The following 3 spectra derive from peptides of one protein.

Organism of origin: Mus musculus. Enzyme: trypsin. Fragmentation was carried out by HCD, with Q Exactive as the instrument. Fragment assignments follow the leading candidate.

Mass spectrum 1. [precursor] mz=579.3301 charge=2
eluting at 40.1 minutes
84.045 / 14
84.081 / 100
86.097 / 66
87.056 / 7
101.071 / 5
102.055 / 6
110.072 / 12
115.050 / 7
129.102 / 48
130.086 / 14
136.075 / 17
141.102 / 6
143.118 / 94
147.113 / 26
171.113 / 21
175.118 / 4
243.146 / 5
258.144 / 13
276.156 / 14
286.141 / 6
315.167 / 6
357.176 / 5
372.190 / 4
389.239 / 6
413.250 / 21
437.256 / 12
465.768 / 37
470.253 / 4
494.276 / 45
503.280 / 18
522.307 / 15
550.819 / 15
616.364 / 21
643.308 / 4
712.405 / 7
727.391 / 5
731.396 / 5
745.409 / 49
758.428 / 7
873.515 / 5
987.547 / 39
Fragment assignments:
- y1, 147.113
- y2, 276.156
- y3, 389.239
- y4, 503.280
- y5, 616.364
- y6, 745.409
- y7, 987.547
- y7^2+, 494.276
- y8^2+, 550.819
- b2, 171.113
- b3, 413.250
- y1-18, 129.102
- y1-17, 130.086
- y2-18, 258.144
- y6-18, 727.391
- a2, 143.118
- int(ELN), 357.176
- int(K[GG]E), 372.190
- imm. E-18, 84.045
- imm. K-17, 84.081
- imm. L/I, 86.097
- imm. N, 87.056
- imm. E, 102.055
Possible sequences:
1. GIK[GG]ELNLEK (confident, 99%)

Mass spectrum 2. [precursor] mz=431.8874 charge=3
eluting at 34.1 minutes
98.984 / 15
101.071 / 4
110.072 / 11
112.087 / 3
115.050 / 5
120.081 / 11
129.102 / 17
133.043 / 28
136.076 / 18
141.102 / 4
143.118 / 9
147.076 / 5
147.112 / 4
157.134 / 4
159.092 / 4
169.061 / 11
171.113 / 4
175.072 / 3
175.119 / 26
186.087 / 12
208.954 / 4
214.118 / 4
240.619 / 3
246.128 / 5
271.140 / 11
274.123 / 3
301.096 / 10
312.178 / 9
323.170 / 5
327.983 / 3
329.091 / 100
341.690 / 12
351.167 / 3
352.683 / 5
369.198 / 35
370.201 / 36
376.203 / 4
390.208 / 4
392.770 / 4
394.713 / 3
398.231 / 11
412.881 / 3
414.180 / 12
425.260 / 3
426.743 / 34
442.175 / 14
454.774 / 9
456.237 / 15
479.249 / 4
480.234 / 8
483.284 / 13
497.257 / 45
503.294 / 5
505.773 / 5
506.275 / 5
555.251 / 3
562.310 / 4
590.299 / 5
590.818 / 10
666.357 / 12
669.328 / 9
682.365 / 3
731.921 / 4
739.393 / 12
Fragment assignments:
- y1, 175.119
- y2, 312.178
- y3, 369.198
- y4, 497.257
- y5, 739.393
- y5^2+, 370.201
- y6^2+, 426.743
- y7^2+, 483.284
- b2, 169.061
- b3, 329.091
- b4, 442.175
- y4-18, 479.249
- y4-17, 480.234
- y4-17^2+, 240.619
- a3, 301.096
- a4, 414.180
- int(QG), 186.087
- int(C[Carbamidomethyl]L-28), 246.128
- int(C[Carbamidomethyl]L), 274.123
- imm. Q, 101.071
- imm. H, 110.072
- imm. R-17, 112.087
- imm. C(cam), 133.043
Possible sequences:
1. [Gln->pyro-Glu]-QGC[Carbamidomethyl]LLK[GG]QGHR (confident, 99%)

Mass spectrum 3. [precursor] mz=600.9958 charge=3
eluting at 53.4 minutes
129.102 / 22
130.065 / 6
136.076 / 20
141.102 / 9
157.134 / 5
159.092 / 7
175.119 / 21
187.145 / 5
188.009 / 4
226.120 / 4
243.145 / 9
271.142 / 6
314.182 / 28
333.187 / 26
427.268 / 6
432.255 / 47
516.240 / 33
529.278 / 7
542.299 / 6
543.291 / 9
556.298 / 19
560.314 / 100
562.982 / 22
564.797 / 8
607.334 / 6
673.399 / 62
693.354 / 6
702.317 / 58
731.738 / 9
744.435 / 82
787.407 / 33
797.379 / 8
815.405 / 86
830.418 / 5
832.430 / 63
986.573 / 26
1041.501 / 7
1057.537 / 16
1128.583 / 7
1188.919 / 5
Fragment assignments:
- y1, 175.119
- y3, 333.187
- y4, 432.255
- y5, 560.314
- y6, 673.399
- y7, 744.435
- y8, 986.573
- b4, 516.240
- b5, 702.317
- b6, 815.405
- b7, 1057.537
- b7^2+, 529.278
- b8, 1128.583
- b8^2+, 564.797
- y5-18, 542.299
- y5-17, 543.291
- a6, 787.407
- int(K[GG]A), 314.182
- int(IK[GG]A), 427.268
- imm. W, 159.092
Possible sequences:
1. ERTEWIK[GG]AIQVASR (confident, 99%)

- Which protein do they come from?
  Pleckstrin (Plek, Q9JHK5).

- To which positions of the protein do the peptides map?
  GIKELNLEK (139-147), QGCLLKQGHR (248-257), ERTEWIKAIQVASR (334-347).

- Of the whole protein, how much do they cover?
  33/350 residues (9%).